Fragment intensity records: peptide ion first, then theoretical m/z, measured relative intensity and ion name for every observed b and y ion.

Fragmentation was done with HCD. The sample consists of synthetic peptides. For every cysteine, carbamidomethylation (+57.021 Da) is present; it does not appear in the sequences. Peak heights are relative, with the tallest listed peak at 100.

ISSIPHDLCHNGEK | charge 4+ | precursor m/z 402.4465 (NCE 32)
147.11 18 y1
201.12 14 b2
276.16 4 y2
288.16 1 b3
292.64 3 y5^2
333.18 14 y3
370.50 7 y9^3
372.66 2 y6^2
402.85 29 y10^3
429.20 4 y7^2
447.22 22 y4
486.71 8 y8^2
555.24 100 y9^2
584.28 19 y5
603.77 91 y10^2
660.31 4 y11^2
703.83 1 y12^2
744.31 17 y6
857.39 19 y7
972.42 49 y8
1109.48 9 y9
1206.53 2 y10

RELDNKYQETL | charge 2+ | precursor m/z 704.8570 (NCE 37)
132.10 18 y1
233.15 29 y2
286.15 13 b2
399.24 15 b3
460.24 14 b7^2
514.26 100 b4
588.79 13 b9^2
628.30 85 b5
756.40 67 b6
919.46 28 b7
1047.52 21 b8

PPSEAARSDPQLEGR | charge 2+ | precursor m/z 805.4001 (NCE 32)
175.12 3 y1
232.14 12 y2
456.21 1 b9^2
600.31 5 y11^2
689.83 2 b13^2
699.38 100 y6
708.35 2 y13^2
709.36 2 b7
756.87 6 y14^2
796.39 15 b8
814.41 3 y7
901.44 2 y8
911.42 89 b9
1378.66 5 b13

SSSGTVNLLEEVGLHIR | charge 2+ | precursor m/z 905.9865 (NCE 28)
175.12 21 y1
288.20 14 y2
420.17 14 b5
425.26 36 y3
519.24 7 b6
538.35 7 y4
595.37 71 y5
633.28 14 b7
646.87 7 y11^2
694.44 36 y6
696.40 14 y12^2
746.37 29 b8
775.44 14 y14^2
818.95 36 y15^2
823.48 43 y7
859.45 14 b9
952.52 86 y8
1065.61 100 y9
1117.54 7 b11
1178.69 36 y10
1292.73 86 y11
1391.80 14 y12

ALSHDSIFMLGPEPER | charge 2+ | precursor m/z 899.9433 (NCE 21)
175.12 13 y1
272.16 5 b3
401.21 31 y3
409.22 22 b4
524.25 39 b5
611.28 15 b6
627.31 27 y5
684.33 100 y6
724.36 43 b7
764.37 51 y13^2
797.42 37 y7
807.88 89 y14^2
864.42 7 y15^2
871.43 32 b8
928.46 33 y8
1002.47 25 b9
1075.52 59 y9
1115.56 65 b10
1172.58 19 b11
1188.61 16 y10
1275.64 29 y11
1390.67 36 y12
1398.67 13 b13
1624.77 8 b15

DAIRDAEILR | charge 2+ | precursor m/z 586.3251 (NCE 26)
175.12 18 y1
187.07 2 b2
288.20 2 y2
300.16 2 b3
401.29 14 y3
436.75 1 y7^2
456.26 3 b4
493.29 3 y8^2
499.27 1 b9^2
528.81 100 y9^2
571.28 15 b5
601.37 17 y5
716.39 11 y6
771.36 16 b7
884.45 8 b8
997.53 16 b9

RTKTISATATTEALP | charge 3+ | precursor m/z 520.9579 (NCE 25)
116.07 76 y1
229.15 6 y2
516.30 6 b10^2
566.82 7 b11^2
600.38 2 b5
631.33 55 y6
666.86 100 b13^2
723.40 20 b14^2
758.45 1 b7
859.50 1 b8
930.54 2 b9
1031.58 2 b10
1332.71 2 b13